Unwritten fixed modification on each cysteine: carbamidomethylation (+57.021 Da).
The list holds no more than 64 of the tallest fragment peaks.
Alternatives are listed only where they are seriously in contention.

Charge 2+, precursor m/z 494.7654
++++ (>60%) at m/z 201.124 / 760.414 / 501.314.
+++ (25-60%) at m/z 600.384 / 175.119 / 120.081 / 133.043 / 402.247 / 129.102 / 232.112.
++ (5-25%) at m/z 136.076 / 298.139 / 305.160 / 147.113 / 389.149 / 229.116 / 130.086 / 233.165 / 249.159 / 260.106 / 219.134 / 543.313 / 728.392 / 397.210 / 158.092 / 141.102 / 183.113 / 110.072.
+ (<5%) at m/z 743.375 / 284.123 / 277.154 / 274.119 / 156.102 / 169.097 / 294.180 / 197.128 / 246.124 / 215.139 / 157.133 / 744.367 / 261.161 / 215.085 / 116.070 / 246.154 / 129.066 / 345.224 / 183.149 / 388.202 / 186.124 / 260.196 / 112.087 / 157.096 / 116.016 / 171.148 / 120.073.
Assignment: DICVVGVAR [0.99]
Modified residues: only the fixed ones
Elemental formula: C41H73N13O13S
Mass error: -0.9 ppm
Cleavages seen: 7 of 8
Protein: Acetyl-CoA C-acetyltranferase 1 (ACAT1, A0A3Q7GJA8)
Location: 13-21
Organism: Solanum lycopersicum
Residues the ladder does not order: D1-I2
Ions assigned: [(112.087, "Imm-R-NH3"), (129.102, "internal-VG-CO"), (133.043, "Imm-C(cam)"), (157.096, "internal-VG"), (158.092, "y1-NH3"), (175.119, "y1"), (201.124, "a2"), (229.116, "b2"), (232.112, "internal-CV-CO"), (246.154, "y2"), (260.106, "internal-CV"), (345.224, "y3"), (389.149, "b3"), (402.247, "y4"), (501.314, "y5"), (600.384, "y6"), (743.375, "b7"), (760.414, "y7")]

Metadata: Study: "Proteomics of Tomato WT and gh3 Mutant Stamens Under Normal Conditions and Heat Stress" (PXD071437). Sample source (organism): Solanum lycopersicum. Conditions of this sample: strain: Micro-Tom; material: stamens from 10 mm floral buds. Cleavage enzyme: trypsin. Instrument: Q Exactive.